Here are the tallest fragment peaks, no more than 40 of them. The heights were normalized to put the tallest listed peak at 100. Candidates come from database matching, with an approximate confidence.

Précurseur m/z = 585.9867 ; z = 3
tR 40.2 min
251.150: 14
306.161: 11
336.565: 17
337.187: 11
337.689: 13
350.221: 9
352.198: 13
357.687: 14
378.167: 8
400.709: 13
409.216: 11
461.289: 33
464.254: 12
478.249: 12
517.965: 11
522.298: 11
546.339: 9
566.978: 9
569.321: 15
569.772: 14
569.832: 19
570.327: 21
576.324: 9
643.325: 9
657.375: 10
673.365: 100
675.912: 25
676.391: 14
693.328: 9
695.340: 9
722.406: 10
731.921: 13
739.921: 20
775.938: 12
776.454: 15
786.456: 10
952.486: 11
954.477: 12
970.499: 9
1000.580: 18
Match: (+43.01)-YAEIVHLTLPDGTKR 0.35
Observed mass: 1754.938 Da
Peak annotations:
251.150: 14 <none>
306.161: 11 <none>
336.565: 17 <none>
337.187: 11 <y6^2>
337.689: 13 <none>
350.221: 9 <internal IVH>
352.198: 13 <internal HLT>
357.687: 14 <none>
378.167: 8 <none>
400.709: 13 <none>
409.216: 11 <none>
461.289: 33 <y4>
464.254: 12 <none>
478.249: 12 <none>
517.965: 11 <none>
522.298: 11 <none>
546.339: 9 <none>
566.978: 9 <none>
569.321: 15 <y10^2>
569.772: 14 <none>
569.832: 19 <none>
570.327: 21 <none>
576.324: 9 <none>
643.325: 9 <none>
657.375: 10 <none>
673.365: 100 <y6>
675.912: 25 <none>
676.391: 14 <none>
693.328: 9 <none>
695.340: 9 <none>
722.406: 10 <none>
731.921: 13 <none>
739.921: 20 <y13^2>
775.938: 12 <none>
776.454: 15 <none>
786.456: 10 <y7>
952.486: 11 <b8-18>
954.477: 12 <none>
970.499: 9 <b8>
1000.580: 18 <y9>

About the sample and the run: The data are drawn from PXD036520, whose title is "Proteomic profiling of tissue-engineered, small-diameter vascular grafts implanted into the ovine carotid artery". Source organism: Ovis aries. Proteins were subjected to digestion with trypsin. What were the spectra measured on? timsTOF Pro.